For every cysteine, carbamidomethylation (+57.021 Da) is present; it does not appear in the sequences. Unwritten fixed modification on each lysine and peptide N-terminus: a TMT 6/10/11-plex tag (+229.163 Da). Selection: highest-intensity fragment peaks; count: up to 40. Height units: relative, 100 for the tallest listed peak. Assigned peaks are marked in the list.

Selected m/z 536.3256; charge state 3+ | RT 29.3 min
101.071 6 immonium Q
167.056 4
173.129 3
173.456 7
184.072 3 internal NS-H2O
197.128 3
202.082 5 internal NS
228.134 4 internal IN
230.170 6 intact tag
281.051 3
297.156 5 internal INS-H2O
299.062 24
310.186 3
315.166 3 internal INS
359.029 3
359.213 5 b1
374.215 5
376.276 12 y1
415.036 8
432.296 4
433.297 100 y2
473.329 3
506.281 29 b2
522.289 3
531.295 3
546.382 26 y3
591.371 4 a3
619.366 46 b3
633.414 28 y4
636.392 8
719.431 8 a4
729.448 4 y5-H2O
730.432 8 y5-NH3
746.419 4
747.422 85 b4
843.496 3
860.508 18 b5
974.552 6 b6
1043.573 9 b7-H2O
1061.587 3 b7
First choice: EFLQINSLGK (99%)
Formula: C68[13C]8H125N15[15N]2O20 | Calculated mass: 1605.9496 Da | Bond coverage: 9 of 9 | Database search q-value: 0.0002 | Order not shown by the fragments: none

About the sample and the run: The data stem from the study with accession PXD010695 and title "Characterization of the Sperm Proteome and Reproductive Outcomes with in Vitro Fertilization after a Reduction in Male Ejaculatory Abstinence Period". Organism of origin: Homo sapiens. The enzyme used for digestion was trypsin. The fragmentation method was HCD, and the measurements were made on Orbitrap Fusion.